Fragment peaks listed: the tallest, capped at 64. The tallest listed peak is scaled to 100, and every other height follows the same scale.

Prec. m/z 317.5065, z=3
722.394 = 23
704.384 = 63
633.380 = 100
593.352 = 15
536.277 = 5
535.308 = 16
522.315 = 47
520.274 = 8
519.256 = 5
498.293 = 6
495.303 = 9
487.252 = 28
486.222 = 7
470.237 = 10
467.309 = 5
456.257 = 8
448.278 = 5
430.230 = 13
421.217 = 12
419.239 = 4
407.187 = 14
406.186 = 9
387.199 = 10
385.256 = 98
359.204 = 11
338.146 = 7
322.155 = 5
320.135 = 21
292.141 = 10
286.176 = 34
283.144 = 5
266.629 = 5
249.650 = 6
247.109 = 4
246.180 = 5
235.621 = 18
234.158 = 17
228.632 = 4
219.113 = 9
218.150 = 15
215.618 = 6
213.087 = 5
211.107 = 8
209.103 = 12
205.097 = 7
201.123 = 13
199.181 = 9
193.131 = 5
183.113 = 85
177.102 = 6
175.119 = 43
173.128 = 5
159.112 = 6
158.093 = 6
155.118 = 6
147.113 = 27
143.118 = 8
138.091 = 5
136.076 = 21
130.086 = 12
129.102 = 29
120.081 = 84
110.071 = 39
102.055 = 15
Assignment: EVEAHPIR, 99%
Chemical formula: C41H67N13O13
Calculated mass: 949.4981 Da
Mass error: -0.5 ppm
Share of listed intensity explained: 35%
Bonds covered: 5 of 7
Neutral mass: 949.498 Da
What each peak is:
722.394 = 23 y6
704.384 = 63 y6-H2O
633.380 = 100 ?
593.352 = 15 y5
536.277 = 5 ?
535.308 = 16 ?
522.315 = 47 y4
520.274 = 8 ?
519.256 = 5 ?
498.293 = 6 ?
495.303 = 9 ?
487.252 = 28 ?
486.222 = 7 ?
470.237 = 10 ?
467.309 = 5 ?
456.257 = 8 ?
448.278 = 5 ?
430.230 = 13 ?
421.217 = 12 ?
419.239 = 4 internal-AHPI
407.187 = 14 ?
406.186 = 9 ?
387.199 = 10 ?
385.256 = 98 y3
359.204 = 11 ?
338.146 = 7 internal-EAH
322.155 = 5 ?
320.135 = 21 internal-EAH-H2O
292.141 = 10 ?
286.176 = 34 ?
283.144 = 5 ?
266.629 = 5 ?
249.650 = 6 ?
247.109 = 4 ?
246.180 = 5 ?
235.621 = 18 ?
234.158 = 17 ?
228.632 = 4 ?
219.113 = 9 ?
218.150 = 15 ?
215.618 = 6 ?
213.087 = 5 ?
211.107 = 8 b2-H2O
209.103 = 12 ?
205.097 = 7 ?
201.123 = 13 a2
199.181 = 9 ?
193.131 = 5 y3++
183.113 = 85 ?
177.102 = 6 ?
175.119 = 43 y1
173.128 = 5 ?
159.112 = 6 ?
158.093 = 6 y1-NH3
155.118 = 6 ?
147.113 = 27 ?
143.118 = 8 ?
138.091 = 5 ?
136.076 = 21 ?
130.086 = 12 ?
129.102 = 29 ?
120.081 = 84 ?
110.071 = 39 H immonium
102.055 = 15 a1

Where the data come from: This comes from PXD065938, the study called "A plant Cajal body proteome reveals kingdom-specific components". This sample is of Nicotiana benthamiana origin. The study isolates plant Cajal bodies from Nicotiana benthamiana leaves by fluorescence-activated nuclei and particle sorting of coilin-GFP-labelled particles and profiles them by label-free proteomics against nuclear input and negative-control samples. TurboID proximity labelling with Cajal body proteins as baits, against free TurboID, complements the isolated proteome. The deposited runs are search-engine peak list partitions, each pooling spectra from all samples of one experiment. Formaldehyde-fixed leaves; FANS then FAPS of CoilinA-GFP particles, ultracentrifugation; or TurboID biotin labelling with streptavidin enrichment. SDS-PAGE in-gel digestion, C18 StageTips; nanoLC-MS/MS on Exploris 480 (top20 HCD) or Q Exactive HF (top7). Recorded for this sample: material: leaf nuclear fractions and isolated Cajal bodies; extract: fluorescence-activated sorted nuclei and particles, crosslink reversed; method: label-free, Orbitrap Exploris 480, top20 HCD; pooled peak list. Protease: trypsin. Fragments with a clear isotope pattern were recalculated as singly charged ions.